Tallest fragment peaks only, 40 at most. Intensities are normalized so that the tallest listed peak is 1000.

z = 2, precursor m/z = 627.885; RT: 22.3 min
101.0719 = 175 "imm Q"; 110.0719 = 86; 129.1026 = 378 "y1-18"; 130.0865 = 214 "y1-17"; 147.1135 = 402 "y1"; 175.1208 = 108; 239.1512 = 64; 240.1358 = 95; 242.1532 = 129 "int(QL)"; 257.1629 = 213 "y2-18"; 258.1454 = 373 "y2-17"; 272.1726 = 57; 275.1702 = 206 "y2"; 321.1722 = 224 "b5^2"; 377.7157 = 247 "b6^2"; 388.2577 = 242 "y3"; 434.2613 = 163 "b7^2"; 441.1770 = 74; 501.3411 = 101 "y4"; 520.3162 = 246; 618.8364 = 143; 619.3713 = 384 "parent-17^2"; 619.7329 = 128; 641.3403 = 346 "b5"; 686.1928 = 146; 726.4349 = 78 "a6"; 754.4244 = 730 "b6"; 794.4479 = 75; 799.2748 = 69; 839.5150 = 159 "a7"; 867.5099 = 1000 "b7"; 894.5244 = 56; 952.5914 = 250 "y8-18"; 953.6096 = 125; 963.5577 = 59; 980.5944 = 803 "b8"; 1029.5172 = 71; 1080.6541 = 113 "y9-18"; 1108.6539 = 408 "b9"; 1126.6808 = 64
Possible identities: {"RQEVQLILQK": "99%"}
Calculated mass: 1253.7456 Da | Intensity explained: 82% | Bond coverage: 5 of 9 | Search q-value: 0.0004 | Source protein: Helicase conserved C-terminal domain-containing protein (SAMN02745219_00270, A0A1M6B0Z4) | Measured neutral mass: 1253.755 Da | Residues whose order the peaks leave open: R1-Q5

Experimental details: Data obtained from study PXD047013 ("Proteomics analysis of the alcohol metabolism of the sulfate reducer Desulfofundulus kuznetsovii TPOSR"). organism=Desulfofundulus sp. TPOSR. Sample conditions: strain: TPOSR (DSM 110707); genome: GCF_011393055.1; material: cells; treatment: lactate (20 mM) as electron donor; time: mid-exponential phase. Cleavage enzyme: trypsin. Instrument: Orbitrap Exploris 480, HCD.